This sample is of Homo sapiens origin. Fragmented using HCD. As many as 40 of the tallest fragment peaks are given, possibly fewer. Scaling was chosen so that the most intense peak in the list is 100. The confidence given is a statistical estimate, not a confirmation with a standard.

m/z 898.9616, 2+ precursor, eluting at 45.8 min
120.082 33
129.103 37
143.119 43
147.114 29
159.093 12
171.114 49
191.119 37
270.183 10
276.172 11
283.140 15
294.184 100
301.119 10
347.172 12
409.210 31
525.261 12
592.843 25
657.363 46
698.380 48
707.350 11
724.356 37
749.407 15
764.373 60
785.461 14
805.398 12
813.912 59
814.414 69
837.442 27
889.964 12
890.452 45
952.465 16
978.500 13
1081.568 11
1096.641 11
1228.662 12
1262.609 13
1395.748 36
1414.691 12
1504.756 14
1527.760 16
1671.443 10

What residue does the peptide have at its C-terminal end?
Lysine [K].

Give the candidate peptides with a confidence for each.
AVVNGEFKDLSLDDFK
Confidence in the match: almost certain, 99%
Close rivals: -

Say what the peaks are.
120.082,F immonium
129.103,y1-H2O
143.119,a2
147.114,y1
171.114,b2
270.183,b3
276.172,y2-H2O
294.184,y2
301.119,NGE internal
409.210,y3
707.350,y12^2+
724.356,y6
764.373,y13^2+
805.398,y14-NH3^2+
813.912,y14^2+
814.414,y14^2+ iso1
837.442,y7
889.964,prec-H2O^2+
890.452,prec-NH3^2+
952.465,y8
1527.760,y13

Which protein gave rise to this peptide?
Thioredoxin-dependent peroxide reductase, mitochondrial (PRDX3, P30048), residues 76 to 91.

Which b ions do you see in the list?
b2 and b3.